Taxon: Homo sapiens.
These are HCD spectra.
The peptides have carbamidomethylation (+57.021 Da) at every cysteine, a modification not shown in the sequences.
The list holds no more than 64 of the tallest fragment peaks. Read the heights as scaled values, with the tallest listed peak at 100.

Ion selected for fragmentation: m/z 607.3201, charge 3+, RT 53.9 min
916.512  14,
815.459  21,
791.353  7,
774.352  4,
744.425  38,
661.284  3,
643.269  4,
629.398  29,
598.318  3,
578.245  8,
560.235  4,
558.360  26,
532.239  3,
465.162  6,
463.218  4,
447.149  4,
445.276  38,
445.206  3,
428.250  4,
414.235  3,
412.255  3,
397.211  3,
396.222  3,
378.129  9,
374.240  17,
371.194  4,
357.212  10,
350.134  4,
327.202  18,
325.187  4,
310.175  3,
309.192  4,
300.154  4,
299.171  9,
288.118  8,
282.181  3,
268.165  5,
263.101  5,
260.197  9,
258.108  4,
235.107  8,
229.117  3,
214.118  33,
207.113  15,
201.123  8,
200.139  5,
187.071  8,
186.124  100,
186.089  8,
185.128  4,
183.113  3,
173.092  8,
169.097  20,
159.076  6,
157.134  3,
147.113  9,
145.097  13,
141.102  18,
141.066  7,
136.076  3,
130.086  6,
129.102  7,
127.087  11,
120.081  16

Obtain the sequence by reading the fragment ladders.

The precursor ion at m/z 607.3201 carries charge 3+, so its neutral mass is 1818.938 Da.

y series from the C-terminal end, starting value H2O + H+ (19.018):
y1 147.113: +128.095 = K
y2 260.197: +113.084 = L/I
y3 374.240: +114.043 = N
y4 445.276: +71.036 = A
y5 558.360: +113.084 = L/I
y6 629.398: +71.038 = A
y7 744.425: +115.027 = D
y8 815.459: +71.034 = A
y9 916.512: +101.053 = T
Last y ion to MH+: 903.43 = a stretch that the mass alone does not identify

The b series is read from the N-terminus and starts from a proton (1.007):
b2 214.118: +213.111 = possibly G + R, or N + V (order not shown)
b3 327.202: +113.084 = L/I
b4 414.235: +87.033 = S
b? 791.353: +377.118 = a stretch that the mass alone does not identify

The complement of y 916.512 lies 113.09 from b 791.353: L/I

Together the steps give [gap 213.111]LS[gap 377.118]LTADALANLK, with each open stretch written as its mass. Mass does not tell L from I, so L stands for either.

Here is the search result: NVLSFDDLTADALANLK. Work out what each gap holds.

NV weighs 213.111, for the gap of 213.111.
FDD weighs 377.122, for the gap of 377.118.
The whole peptide comes to 1818.936 Da, against 1818.938 measured.

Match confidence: 99%
Ion assignments:
a2	186.124
y4	445.276
y7	744.425
b2	214.118
y6	629.398
y5	558.360
y8	815.459
b3	327.202
y3	374.240
imm. F	120.081
int(SF-CO)	207.113
y9	916.512
int(TA-CO)	145.097
y3-NH3	357.212
y2	260.197
int(LAN)	299.171
int(FDD)	378.129
y1	147.113
int(AN)	186.089
int(SF)	235.107
int(TA)	173.092
int(LS)	201.123
int(AD)	187.071
int(TAD)	288.118
y1-H2O	129.102
b7	791.353
int(AD-CO)	159.076
int(SFDD)	465.162
y1-NH3	130.086
int(FD)	263.101
y4-NH3	428.250
int(LSFD)	463.218
int(ADA)	258.108
int(AL)	185.128
int(SFD)	350.134
int(DAL)	300.154
int(ADAL)	371.194
b3-H2O	309.192
b4	414.235
b3-NH3	310.175
int(AL-CO)	157.134
b4-H2O	396.222
int(LS-H2O)	183.113
b4-NH3	397.211
int(DL)	229.117
int(LANL)	412.255